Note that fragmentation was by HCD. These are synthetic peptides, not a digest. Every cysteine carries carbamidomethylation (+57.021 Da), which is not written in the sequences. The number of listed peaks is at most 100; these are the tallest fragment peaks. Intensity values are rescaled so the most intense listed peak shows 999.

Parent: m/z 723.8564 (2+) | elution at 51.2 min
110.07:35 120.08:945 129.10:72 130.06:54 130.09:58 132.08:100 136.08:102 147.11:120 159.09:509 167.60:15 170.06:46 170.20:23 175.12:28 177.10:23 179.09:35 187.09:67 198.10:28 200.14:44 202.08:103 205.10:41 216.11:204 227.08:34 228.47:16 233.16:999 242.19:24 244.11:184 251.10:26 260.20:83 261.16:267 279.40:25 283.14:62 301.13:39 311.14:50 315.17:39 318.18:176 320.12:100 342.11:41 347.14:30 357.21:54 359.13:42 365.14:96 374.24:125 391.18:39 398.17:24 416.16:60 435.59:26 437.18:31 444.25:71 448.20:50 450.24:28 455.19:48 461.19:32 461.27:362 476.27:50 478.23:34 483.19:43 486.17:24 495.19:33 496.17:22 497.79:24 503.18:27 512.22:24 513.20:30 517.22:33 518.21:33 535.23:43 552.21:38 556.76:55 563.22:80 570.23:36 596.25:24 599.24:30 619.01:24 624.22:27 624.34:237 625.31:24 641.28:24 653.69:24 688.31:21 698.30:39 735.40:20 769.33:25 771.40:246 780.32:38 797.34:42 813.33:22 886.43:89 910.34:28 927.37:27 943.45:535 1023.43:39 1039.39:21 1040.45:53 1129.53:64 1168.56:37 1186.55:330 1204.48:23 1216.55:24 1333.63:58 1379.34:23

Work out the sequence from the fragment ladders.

The neutral mass calculated from the precursor m/z 723.8564 and charge 2+ is 1445.698 Da.

y series, C-terminal end first, starting from the mass of water plus a proton (19.018):
y1 147.11: +128.09 = K
y2 260.20: +113.09 = L/I
y3 374.24: +114.04 = N
y4 461.27: +87.03 = S
y5 624.34: +163.07 = Y
y6 771.40: +147.06 = F
y7 886.43: +115.03 = D
y8 943.45: +57.02 = G
y9 1129.53: +186.08 = W
y10 1186.55: +57.02 = G
y11 1333.63: +147.08 = F
Interval from the last y ion to the full peptide (MH+): 113.08 = L/I

b-ion series, N-terminus onward, starting at 1.007 (a proton):
b2 261.16: +260.15 = a gap consistent with F + L/I
b3 318.18: +57.02 = G

The matching peptide is IFGWGDFYSNIK; 1445.698 Da is its calculated mass. Caveat: nothing in these steps tells L from I.

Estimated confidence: secure, 99%
Ion assignments:
* 147.11 = y1
* 260.20 = y2
* 374.24 = y3
* 461.27 = y4
* 624.34 = y5
* 771.40 = y6
* 886.43 = y7
* 943.45 = y8
* 1129.53 = y9
* 1186.55 = y10
* 1333.63 = y11
* 261.16 = b2
* 318.18 = b3
* 129.10 = y1-H2O
* 130.09 = y1-NH3
* 242.19 = y2-H2O
* 357.21 = y3-NH3
* 444.25 = y4-NH3
* 556.76 = y9-NH3²⁺
* 233.16 = a2
* 177.10 = int(FG-CO)
* 202.08 = int(SN)
* 205.10 = int(FG)
* 216.11 = int(GW-CO)
* 244.11 = int(GW)
* 251.10 = int(YS)
* 283.14 = int(FY-CO)
* 301.13 = int(GWG)
* 311.14 = int(FY)
* 315.17 = int(SNI)
* 320.12 = int(GDF)
* 347.14 = int(YSN-H2O)
* 365.14 = int(YSN)
* 391.18 = int(FGW)
* 398.17 = int(FYS)
* 416.16 = int(GWGD)
* 448.20 = int(FGWG)
* 478.23 = int(YSNI)
* 483.19 = int(GDFY)
* 512.22 = int(FYSN)
* 513.20 = int(DFYS)
* 120.08 = F immonium
* 136.08 = Y immonium
* 159.09 = W immonium